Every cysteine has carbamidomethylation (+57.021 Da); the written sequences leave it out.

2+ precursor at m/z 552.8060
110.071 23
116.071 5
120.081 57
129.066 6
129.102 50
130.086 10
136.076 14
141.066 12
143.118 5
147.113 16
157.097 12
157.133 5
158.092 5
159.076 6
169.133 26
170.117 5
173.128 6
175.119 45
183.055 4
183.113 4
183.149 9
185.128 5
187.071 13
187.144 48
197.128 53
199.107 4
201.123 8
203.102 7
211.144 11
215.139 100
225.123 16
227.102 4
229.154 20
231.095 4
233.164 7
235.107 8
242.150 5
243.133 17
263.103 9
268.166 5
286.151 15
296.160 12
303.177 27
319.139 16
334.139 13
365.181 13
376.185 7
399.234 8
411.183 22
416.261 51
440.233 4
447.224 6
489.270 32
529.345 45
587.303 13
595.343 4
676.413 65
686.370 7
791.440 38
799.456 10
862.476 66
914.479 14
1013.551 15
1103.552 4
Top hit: ELADFLLQR (0.99)
Mods: none
Molecular formula: C50H81N13O15
Matched intensity: 59%
Bond coverage: 7 of 8
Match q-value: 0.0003
Neutral mass: 1103.597 Da
Order taken from the database: E1-L2
Identified fragments: immonium F at 120.081; internal LA-CO at 157.133; y_1-NH3+ at 158.092; internal AD-CO at 159.076; y_1+ at 175.119; internal LA at 185.128; internal AD at 187.071; a_2+ at 215.139; b_2-H2O+ at 225.123; internal DF-CO at 235.107; internal LQ at 242.150; b_2+ at 243.133; internal DF at 263.103; y_2-NH3+ at 286.151; b_3-H2O+ at 296.160; y_2+ at 303.177; internal ADF at 334.139; internal DFL at 376.185; y_3-NH3+ at 399.234; b_4-H2O+ at 411.183; y_3+ at 416.261; internal LADF at 447.224; internal DFLL at 489.270; y_4+ at 529.345; y_5+ at 676.413; y_6+ at 791.440; y_7+ at 862.476

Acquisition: The study covers Spodoptera frugiperda and Trichoplusia ni. Digested with trypsin. Fragments with a clear isotope pattern were recalculated as singly charged ions.